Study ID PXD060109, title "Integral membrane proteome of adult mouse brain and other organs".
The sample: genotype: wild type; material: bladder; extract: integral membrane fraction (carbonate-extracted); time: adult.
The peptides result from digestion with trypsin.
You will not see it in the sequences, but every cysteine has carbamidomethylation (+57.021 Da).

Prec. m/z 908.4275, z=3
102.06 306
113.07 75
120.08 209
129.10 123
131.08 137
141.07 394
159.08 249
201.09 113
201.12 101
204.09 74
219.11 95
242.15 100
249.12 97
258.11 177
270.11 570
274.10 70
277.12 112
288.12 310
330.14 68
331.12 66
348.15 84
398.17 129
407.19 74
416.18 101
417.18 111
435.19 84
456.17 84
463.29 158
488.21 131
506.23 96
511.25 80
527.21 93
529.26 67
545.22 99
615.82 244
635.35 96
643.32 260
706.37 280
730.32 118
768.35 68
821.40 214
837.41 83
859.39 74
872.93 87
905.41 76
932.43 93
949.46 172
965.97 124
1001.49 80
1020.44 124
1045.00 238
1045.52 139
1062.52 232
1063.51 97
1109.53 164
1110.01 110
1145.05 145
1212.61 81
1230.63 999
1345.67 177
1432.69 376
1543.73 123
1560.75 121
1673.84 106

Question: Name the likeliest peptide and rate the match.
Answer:
1. GTEFAESADAALQSDPALQDAGDTSKK [near certain]

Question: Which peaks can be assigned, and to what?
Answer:
463.29 y4
706.37 y7
821.40 y8
949.46 y9
1062.52 y10
1230.63 y12
615.82 y12++
1345.67 y13
1432.69 y14
1560.75 y15
1673.84 y16
837.41 y16++
872.93 y17++
965.97 y19++
1001.49 y20++
1045.00 y21++
1109.53 y22++
1145.05 y23++
159.08 b2
288.12 b3
435.19 b4
506.23 b5
129.10 y1-H2O
932.43 y9-NH3
1045.52 y10-NH3
1212.61 y12-H2O
1543.73 y15-NH3
141.07 b2-H2O
270.11 b3-H2O
417.18 b4-H2O
488.21 b5-H2O
131.08 a2
407.19 a4
201.09 int. AE
219.11 int. FA
242.15 int. LQ
249.12 int. EF-CO
258.11 int. ADA
274.10 int. SAD
277.12 int. EF
330.14 int. EFA-H2O
331.12 int. QSD
348.15 int. EFA
102.06 imm. E
120.08 imm. F

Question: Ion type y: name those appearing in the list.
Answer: y4, y7, y8, y9, y10, y12, y13, y14, y15, y16, y17, y19, y20, y21, y22 and y23.